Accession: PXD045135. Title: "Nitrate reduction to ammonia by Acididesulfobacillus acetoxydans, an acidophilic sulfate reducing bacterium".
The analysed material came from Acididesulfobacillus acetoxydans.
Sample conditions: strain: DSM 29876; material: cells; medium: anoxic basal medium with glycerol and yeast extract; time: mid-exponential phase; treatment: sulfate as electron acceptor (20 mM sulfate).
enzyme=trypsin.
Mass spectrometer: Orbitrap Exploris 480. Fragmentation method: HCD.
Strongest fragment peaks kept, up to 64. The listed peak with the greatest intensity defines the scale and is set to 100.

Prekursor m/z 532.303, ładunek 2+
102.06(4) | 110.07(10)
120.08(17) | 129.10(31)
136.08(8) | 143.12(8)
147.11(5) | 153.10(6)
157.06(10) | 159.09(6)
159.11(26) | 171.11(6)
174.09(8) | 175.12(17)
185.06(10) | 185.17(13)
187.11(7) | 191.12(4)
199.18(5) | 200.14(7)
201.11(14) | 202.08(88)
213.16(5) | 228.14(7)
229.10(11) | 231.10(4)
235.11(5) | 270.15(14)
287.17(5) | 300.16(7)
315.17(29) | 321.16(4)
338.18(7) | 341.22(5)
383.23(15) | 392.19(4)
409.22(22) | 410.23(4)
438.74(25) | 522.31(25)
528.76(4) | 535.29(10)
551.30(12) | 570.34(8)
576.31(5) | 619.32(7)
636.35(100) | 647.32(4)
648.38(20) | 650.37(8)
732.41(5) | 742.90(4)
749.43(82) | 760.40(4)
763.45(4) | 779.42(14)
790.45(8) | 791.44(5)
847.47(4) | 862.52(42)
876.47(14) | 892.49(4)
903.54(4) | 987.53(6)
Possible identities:
1. SNLLNLAYR [0.99]
Modified residues: none; Molecular formula: C47H78N14O14; Organism: Acididesulfobacillus acetoxydans; Observed mass: 1062.591 Da
Fragment annotation: 136.08 (imm Y), 174.09 (a2), 175.12 (y1), 185.06 (b2-NH3), 200.14 (internal NL-CO), 202.08 (b2), 228.14 (internal NL), 235.11 (internal AY), 287.17 (a3), 315.17 (b3), 321.16 (y2-NH3), 338.18 (y2), 341.22 (internal NLL), 392.19 (y3-NH3), 409.22 (y3), 522.31 (y4), 619.32 (y5-NH3), 636.35 (y5), 732.41 (y6-NH3), 749.43 (y6), 862.52 (y7)
Probable second peptide in the scan: GLELVGVGYR/2 at m/z 531.80, with 171.11 (b2), 300.16 (b3), 551.30 (y5), 650.37 (y6), 763.45 (y7), 892.49 (y8)